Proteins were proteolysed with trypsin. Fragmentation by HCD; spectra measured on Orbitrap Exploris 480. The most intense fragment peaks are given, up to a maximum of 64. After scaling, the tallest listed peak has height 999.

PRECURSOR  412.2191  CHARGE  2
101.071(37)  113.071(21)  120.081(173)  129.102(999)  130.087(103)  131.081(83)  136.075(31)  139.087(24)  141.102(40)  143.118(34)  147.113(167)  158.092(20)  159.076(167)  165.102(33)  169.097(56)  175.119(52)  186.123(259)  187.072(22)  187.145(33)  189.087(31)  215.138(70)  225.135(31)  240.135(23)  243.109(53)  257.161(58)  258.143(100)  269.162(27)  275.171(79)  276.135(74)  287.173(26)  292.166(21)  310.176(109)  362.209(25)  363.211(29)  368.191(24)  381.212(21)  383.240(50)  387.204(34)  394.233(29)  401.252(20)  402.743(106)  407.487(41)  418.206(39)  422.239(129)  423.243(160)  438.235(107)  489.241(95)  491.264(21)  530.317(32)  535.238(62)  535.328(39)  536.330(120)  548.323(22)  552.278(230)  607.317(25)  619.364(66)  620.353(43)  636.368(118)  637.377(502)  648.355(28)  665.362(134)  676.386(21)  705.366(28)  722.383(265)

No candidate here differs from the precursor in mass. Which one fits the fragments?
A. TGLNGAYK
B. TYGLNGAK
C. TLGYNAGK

Chosen: A (TGLNGAYK). Ion types: b and y; matched: 8 for A, 3 for B and 5 for C.

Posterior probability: 99%
Peak identities:
| m/z | ion |
|---|---|
| 129.102 | y1-H2O |
| 130.087 | y1-NH3 |
| 131.081 | a2 |
| 136.075 | imm. Y |
| 147.113 | y1 |
| 159.076 | b2 |
| 243.109 | NGA internal |
| 292.166 | y2-H2O |
| 310.176 | y2 |
| 368.191 | b4-H2O |
| 381.212 | y3 |
| 438.235 | y4 |
| 552.278 | y5 |
| 665.362 | y6 |
| 722.383 | y7 |
Likely also present: GKTLFQK, 2+, precursor 411.25. Ions: b2 186.123, y2 275.171, b3 287.173, y3 422.239, y4 535.328, y5 636.368